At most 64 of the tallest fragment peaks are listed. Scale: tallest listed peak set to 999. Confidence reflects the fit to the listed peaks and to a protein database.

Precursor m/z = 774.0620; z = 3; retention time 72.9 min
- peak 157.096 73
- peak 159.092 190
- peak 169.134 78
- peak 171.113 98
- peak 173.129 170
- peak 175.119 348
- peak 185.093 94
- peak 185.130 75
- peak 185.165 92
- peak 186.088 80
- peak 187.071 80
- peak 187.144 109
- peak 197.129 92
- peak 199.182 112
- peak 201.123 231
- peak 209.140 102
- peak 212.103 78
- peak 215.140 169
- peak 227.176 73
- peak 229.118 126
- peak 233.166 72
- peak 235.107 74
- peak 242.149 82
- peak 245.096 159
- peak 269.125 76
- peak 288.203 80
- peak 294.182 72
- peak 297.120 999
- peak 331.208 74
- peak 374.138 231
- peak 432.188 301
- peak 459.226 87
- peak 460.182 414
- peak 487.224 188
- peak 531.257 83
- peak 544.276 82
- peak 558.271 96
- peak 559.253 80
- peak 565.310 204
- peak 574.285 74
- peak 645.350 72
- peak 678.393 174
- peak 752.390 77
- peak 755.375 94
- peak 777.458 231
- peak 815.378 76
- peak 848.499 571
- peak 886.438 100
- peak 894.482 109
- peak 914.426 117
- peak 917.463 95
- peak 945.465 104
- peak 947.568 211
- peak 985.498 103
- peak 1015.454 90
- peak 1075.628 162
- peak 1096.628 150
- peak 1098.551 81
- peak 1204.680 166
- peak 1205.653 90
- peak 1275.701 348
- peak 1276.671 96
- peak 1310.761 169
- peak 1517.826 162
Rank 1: [-17.0265]-QGQYVPM[+15.9949]EIAEQVAVIYAGVR
Match confidence: 99%
PTMs: cyclisation to pyroglutamate on the N-terminus and oxidation on M7
Molecular formula: C104H162N26O32S
Calculated mass: 2319.1569 Da
Matched intensity: 60%
Residues the ladder does not order: Q1-Q3, P6-M7, E8-I9, Y17-A18, G19-V20
Peak annotations:
175.119: y1
331.208: y3
565.310: y5
678.393: y6
777.458: y7
848.499: y8
947.568: y9
1075.628: y10
1204.680: y11
1275.701: y12
1517.826: y14
297.120: b3
460.182: b4
559.253: b5
269.125: a3
432.188: a4
531.257: a5
157.096: int GV
169.134: int VP-28
171.113: int VA
185.130: int IA
186.088: int GQ
197.129: int VP
235.107: int YA
245.096: int PM[+15.9949]
374.138: int PM[+15.9949]E
487.224: int PM[+15.9949]EI

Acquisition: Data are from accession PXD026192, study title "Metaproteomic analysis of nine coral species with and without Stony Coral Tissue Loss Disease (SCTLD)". Coral skeleton with tissue was lysed in 5% SDS by brushing and tip sonication, then reduced (DTT), alkylated (CAA) and trypsin-digested on micro S-traps; label-free bottom-up LC-MS/MS on an Orbitrap Fusion Lumos. The sample: organism: Pseudodiploria strigosa; material: coral nubbin (tissue with skeleton). Protease for the digest: trypsin. Measured on Orbitrap Fusion Lumos.